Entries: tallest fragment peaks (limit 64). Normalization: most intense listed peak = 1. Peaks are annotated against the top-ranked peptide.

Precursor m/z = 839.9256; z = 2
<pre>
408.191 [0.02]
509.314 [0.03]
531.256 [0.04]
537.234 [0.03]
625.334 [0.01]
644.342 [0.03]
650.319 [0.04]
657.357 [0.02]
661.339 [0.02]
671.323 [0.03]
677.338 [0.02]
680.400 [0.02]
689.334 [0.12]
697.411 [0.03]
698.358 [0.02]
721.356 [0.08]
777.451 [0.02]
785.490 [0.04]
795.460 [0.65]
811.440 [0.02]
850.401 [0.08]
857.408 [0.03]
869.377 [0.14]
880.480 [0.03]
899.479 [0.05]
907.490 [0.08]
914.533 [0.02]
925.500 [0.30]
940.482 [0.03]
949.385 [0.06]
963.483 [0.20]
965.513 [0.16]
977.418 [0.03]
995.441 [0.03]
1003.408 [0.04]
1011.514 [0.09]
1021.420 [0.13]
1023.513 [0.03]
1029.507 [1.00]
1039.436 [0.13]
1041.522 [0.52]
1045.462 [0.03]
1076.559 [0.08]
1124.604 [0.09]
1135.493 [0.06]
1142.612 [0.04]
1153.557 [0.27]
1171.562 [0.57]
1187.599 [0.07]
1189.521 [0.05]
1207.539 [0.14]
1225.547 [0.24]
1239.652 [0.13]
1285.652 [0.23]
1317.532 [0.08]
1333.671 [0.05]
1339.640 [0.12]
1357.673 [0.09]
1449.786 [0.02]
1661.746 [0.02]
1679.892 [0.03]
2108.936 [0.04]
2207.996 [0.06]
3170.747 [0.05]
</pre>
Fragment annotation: 408.19 is y3 +NM[Oxidation]K; 537.23 is y4 +E; 650.32 is y5 +I; 721.36 is y6 +A; 850.40 is y7 +E; 963.48 is y8 +L; 1076.56 is y9 +I; 1333.67 is y11 +EQ; 1142.61 is b10; 657.36 is y6-CH4SO; 899.48 is y8-CH4SO; 1187.60 is y10-NH3; 698.36 is b6-H2O; 811.44 is b7-H2O; 940.48 is b8-H2O; 1011.51 is b9-H2O; 1124.60 is b10-H2O
Sequence: MTIEQILEAIENM[Oxidation]K
Probability: 90%
PTMs: oxidation on M13; Molecular formula: C71H123N17O25S2; Calculated monoisotopic mass: 1677.8317 Da; Mass error: +2.9 ppm; Cleavages seen: 8 of 13; Protein: Large ribosomal subunit protein bL12 (rplL, Q18CE7); Order not shown by the fragments: M1-I3, E4-Q5, N12-K14

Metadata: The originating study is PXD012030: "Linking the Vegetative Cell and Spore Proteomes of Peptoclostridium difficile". The sample derives from Clostridioides difficile 630. Sample details: strain: 630; method: 15N metabolic labelling; ZIC-HILIC fractionation; nanoLC FT-ICR MS/MS. Digest: trypsin.